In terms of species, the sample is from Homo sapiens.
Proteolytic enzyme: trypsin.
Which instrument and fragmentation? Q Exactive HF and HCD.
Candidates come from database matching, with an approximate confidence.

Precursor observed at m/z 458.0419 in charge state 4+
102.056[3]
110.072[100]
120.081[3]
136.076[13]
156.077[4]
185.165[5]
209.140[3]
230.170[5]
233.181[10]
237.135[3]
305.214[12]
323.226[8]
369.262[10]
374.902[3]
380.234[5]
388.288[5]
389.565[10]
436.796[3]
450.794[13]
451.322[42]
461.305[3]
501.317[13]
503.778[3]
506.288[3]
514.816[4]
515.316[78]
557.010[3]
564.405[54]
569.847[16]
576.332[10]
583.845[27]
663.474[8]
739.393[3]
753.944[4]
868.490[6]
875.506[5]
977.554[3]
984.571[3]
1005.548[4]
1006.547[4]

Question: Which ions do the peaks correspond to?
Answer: immonium H = 110.07, b3++ = 515.32, y2 = 564.41, y1 = 451.32, b4++ = 583.85, immonium Y = 136.08, b2++ = 450.79, intact tag = 305.21, b1++ = 369.26, b4+++ = 389.57, y3 = 663.47, internal HV-CO = 209.14, immonium E = 102.06, internal HV = 237.14

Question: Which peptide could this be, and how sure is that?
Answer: [+304.2071]-K[+304.2071]YEHVLK[+304.2071]
Match confidence: confident
Lower-ranked matches: nothing close

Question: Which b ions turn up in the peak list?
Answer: b1, b2, b3 and b4.

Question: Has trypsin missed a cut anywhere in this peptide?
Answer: 1 skipped, after K1.

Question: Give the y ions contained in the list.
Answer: y1, y2 and y3.